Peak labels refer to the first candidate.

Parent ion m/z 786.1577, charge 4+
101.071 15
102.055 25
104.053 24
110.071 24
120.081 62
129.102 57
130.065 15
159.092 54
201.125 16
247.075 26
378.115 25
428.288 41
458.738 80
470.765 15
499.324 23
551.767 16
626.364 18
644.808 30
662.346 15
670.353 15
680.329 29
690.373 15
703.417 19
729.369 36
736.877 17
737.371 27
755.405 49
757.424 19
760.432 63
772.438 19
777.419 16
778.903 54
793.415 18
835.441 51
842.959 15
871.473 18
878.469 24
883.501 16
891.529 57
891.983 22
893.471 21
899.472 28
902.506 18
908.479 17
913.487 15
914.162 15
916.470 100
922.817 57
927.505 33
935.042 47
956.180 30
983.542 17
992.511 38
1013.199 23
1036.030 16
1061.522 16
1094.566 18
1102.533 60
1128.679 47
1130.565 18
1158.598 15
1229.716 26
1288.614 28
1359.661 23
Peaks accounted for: y8+ (916.470), y8++ (458.738), y10+ (1102.533), b15++ (778.903), immonium W (159.092), b16++ (835.441), b7+ (755.405), y18++ (992.511), b14++ (729.369), b18++ (927.505), y11++ (644.808), y12++ (680.329), y11+ (1288.614), immonium E (102.055), immonium M (104.053), y16++ (878.469), y12+ (1359.661), b17++ (891.983), y14++ (793.415), b6+ (626.364), y13++ (736.877), y19++ (1036.030), y10++ (551.767), b8+ (883.501), b9++ (470.765), immonium Q (101.071), b11+ (1158.598), y6+ (690.373)
Sequence: VARGELEKGMSPMAVLLAWGEPEQKMAGR
Confidence in the match: 0.99
Error: +2.7 ppm | Matched intensity: 48% | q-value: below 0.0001 | Species: Akkermansia muciniphila

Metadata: Sampled organism(s): Akkermansia muciniphila ATCC BAA-835. Recorded for this sample: strain: MucT (ATCC BAA-835); material: cells; medium: basal medium; treatment: vehicle control; time: 12 h. Proteins were subjected to digestion with trypsin. The instrument in this experiment was Orbitrap Exploris 480; ions were fragmented by HCD.